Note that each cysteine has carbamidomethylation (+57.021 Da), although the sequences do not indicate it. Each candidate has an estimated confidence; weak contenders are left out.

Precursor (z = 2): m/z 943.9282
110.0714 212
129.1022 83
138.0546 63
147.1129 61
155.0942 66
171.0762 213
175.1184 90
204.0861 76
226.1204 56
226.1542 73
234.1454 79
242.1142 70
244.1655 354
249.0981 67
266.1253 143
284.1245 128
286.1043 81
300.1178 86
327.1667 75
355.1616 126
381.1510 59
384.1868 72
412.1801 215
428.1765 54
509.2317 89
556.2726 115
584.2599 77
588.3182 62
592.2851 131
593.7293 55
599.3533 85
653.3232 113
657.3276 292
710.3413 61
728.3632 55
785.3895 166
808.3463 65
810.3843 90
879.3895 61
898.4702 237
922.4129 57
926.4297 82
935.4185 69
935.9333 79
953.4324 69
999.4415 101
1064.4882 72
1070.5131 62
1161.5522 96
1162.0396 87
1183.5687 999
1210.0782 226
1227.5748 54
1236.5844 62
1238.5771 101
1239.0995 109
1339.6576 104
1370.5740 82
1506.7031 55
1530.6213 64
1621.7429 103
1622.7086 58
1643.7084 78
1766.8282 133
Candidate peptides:
1) HQDAGSCEVN(deam)SLACLPK | likely
Neutral mass: 1885.842 Da
Labelled peaks: 110.07 -> Imm-H; 129.10 -> y1-H2O; 147.11 -> y1; 244.17 -> y2; 249.10 -> b2-NH3; 266.13 -> b2; 381.15 -> b3; 588.32 -> y5; 593.73 -> b11^2; 935.42 -> parent-NH3^2; 1370.57 -> b13; 1506.70 -> y14; 1530.62 -> b14; 1621.74 -> y15; 1643.71 -> b15

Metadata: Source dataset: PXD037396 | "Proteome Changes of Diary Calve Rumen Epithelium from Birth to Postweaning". The biological source of the sample is Bos taurus. The proteins had been digested by trypsin. Instrument = Q Exactive HF; fragmentation = HCD.